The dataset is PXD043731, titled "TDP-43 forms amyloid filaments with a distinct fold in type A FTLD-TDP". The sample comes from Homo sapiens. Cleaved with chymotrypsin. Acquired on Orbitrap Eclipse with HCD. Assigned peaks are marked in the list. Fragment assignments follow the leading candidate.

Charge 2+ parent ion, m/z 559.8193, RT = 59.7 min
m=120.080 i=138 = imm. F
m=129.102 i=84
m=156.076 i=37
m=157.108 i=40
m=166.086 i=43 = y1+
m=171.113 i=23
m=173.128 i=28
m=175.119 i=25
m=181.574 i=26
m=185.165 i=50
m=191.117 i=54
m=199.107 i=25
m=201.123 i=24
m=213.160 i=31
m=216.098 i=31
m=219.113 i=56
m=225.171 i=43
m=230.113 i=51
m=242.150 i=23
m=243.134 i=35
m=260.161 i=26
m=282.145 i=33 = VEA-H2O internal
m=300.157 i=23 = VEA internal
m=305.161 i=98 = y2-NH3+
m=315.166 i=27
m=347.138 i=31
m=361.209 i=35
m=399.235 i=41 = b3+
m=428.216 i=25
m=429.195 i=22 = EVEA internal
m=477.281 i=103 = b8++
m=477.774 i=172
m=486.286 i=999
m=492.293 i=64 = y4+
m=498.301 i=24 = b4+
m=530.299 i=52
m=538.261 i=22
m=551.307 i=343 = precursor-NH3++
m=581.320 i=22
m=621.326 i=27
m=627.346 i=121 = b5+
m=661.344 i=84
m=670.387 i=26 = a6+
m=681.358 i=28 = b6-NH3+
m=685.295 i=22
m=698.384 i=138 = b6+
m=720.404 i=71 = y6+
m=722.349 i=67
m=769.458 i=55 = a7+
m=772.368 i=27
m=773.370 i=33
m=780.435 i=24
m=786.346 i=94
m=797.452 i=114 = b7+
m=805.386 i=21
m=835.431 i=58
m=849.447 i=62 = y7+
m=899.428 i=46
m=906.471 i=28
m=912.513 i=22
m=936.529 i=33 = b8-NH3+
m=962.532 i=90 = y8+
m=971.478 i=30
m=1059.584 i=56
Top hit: RIEVEAVRF (99%)
Mods: none; Precursor mass error: -0.3 ppm; Cleavages seen: 8 of 8; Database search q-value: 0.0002; Source protein: Sickle tail protein homolog (KIAA1217, Q5T5P2); Observed mass: 1117.624 Da